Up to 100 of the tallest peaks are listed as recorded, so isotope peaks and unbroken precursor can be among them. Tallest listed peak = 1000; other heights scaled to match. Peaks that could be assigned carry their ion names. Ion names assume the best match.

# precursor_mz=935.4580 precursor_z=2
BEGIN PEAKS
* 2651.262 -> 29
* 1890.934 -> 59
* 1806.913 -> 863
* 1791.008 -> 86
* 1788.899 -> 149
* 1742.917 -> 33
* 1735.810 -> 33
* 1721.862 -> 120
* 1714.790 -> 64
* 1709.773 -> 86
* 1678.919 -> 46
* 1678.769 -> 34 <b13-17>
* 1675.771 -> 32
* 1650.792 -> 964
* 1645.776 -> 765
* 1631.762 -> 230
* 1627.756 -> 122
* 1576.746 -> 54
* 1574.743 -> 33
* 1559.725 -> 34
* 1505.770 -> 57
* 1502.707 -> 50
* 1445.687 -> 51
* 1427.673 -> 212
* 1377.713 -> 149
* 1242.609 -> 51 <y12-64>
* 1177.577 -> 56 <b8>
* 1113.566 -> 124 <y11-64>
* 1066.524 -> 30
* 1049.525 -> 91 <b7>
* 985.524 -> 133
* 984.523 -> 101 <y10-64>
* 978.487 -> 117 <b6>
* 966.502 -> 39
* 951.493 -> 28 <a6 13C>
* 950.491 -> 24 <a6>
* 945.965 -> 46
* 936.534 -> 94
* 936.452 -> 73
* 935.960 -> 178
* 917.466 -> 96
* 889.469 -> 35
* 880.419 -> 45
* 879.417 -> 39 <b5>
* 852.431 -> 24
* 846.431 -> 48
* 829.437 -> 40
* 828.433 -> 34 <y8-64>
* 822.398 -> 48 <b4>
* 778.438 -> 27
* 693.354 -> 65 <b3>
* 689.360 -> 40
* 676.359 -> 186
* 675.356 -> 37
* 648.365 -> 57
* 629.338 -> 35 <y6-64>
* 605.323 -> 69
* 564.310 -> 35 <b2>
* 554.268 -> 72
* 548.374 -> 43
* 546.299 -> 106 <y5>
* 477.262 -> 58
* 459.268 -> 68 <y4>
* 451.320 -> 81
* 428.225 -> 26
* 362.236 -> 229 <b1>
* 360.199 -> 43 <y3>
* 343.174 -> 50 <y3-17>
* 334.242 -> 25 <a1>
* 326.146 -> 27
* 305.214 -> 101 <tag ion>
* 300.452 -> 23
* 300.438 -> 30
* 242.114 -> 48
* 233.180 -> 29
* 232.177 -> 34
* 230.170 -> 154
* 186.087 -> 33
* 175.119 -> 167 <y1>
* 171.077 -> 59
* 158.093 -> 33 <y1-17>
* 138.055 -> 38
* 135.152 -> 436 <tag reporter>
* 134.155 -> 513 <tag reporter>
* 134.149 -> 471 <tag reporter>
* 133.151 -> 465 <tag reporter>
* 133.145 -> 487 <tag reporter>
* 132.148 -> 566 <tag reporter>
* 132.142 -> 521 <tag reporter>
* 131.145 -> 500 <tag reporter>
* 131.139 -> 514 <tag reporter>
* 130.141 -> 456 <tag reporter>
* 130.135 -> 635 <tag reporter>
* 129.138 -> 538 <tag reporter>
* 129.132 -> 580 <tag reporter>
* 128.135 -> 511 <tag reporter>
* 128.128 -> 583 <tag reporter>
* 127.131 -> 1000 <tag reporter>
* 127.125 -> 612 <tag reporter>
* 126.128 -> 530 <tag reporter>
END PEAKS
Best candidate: (tmtpro)-GW(ox)EEGVAQM(ox)SVGQR
Confidence in the match: 0.90
Mods: a TMTpro tag on the N-terminus, oxidation on W2 and oxidation on M9; Elemental formula: C72[13C]7H125N21[15N]2O27S; Monoisotopic mass: 1868.9012 Da; Precursor mass error: +0.2 ppm; Cleavages seen: 12 of 13; Neutral mass: 1868.901 Da

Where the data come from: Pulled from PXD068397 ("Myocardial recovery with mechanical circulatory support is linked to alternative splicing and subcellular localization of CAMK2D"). Derived from Homo sapiens. The digest was prepared with trypsin. Acquisition instrument: Q Exactive HF-X. The software merged each recognised isotope cluster into one peak at charge 1.